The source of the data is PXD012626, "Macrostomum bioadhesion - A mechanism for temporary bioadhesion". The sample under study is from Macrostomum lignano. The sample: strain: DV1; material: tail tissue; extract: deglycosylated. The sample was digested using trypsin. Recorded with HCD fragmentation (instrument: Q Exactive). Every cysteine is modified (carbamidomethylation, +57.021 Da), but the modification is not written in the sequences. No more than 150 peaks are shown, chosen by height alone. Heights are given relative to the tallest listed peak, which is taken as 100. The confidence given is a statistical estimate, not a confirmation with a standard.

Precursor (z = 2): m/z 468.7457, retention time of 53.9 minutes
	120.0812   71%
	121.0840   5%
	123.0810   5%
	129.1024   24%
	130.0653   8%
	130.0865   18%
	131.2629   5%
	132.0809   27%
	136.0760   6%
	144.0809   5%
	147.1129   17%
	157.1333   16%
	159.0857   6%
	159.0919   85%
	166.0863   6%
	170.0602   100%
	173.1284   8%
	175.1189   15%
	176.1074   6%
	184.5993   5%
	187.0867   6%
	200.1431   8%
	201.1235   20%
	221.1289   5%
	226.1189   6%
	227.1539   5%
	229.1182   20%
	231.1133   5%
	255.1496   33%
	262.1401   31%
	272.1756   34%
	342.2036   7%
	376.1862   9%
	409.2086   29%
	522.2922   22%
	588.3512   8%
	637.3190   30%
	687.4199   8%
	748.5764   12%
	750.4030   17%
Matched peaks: {"147.1129": "y1 +K", "262.1401": "y2 +D", "409.2086": "y3 +F", "522.2922": "y4 +L", "637.3190": "y5 +D", "750.4030": "y6 +L", "129.1024": "y1-H2O", "130.0865": "y1-NH3", "272.1756": "a2", "201.1235": "int(LD-CO)", "229.1182": "int(LD)", "342.2036": "int(LDL)", "376.1862": "int(DLF)", "120.0812": "F immonium", "159.0919": "W immonium", "121.0840": "F immonium isotope"}
Peptide call: WLDLFDK
Assignment confidence: high, 99%
Alternatives: nothing close
Mods: none
Chemical formula: C46H65N9O12
Theoretical neutral mass: 935.4753 Da
Mass error: +1.7 ppm
Species: Macrostomum lignano
Measured neutral mass: 935.477 Da